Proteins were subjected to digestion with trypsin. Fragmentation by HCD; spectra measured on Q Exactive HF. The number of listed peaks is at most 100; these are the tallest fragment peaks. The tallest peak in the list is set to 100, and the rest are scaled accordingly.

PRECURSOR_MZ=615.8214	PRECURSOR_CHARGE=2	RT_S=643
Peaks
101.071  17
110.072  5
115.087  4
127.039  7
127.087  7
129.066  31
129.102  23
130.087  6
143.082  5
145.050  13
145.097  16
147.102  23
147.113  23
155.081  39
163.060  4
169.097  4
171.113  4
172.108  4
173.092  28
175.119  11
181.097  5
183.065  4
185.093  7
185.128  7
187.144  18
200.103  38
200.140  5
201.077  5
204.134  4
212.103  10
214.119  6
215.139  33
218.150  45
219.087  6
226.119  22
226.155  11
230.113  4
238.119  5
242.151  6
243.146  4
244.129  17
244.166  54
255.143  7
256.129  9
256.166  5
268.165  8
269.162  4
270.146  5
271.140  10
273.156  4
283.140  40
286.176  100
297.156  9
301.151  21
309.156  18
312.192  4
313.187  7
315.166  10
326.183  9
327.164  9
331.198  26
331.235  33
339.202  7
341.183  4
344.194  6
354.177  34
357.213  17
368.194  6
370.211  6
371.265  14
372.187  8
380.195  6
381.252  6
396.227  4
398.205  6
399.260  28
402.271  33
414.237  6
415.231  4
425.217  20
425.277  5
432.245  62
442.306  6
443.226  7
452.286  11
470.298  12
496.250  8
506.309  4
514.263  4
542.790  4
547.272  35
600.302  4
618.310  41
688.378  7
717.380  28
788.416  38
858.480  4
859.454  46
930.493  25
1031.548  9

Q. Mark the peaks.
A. y1 = 147.113; y2 = 244.166; y3 = 331.198; y4 = 432.245; y5 = 547.272; y6 = 618.310; y7 = 717.380; y8 = 788.416; y9 = 859.454; y10 = 930.493; y11 = 1031.548; b2 = 129.066; b3 = 200.103; b4 = 301.151; b5 = 372.187; b6 = 443.226; b7 = 514.263; y1-H2O = 129.102; y1-NH3 = 130.087; y2-H2O = 226.155; y3-H2O = 313.187; y4-H2O = 414.237; y6-H2O = 600.302; y12-H2O++ = 542.790; b4-H2O = 283.140; b5-H2O = 354.177; b6-H2O = 425.217; b7-H2O = 496.250; a2 = 101.071; a3 = 172.108; a4 = 273.156; a5 = 344.194; a6 = 415.231; int(AA-CO) = 115.087; int(AA) = 143.082; int(AT-CO) = 145.097; int(AT-H2O) = 155.081; int(AV) = 171.113; int(AT) = 173.092; int(SP) = 185.093; int(AAA) = 214.119; int(AAT-H2O) = 226.119; int(AAV) = 242.151; int(AAT) = 244.129; int(AATA) = 315.166

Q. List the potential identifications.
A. GAATAAAVAN[Deamidated]TSPK [confident, 99%]

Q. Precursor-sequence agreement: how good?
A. The error is +2.5 ppm, given a calculated m/z of 615.8199.

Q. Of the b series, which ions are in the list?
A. b2, b3, b4, b5, b6 and b7.

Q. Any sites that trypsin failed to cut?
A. It has none.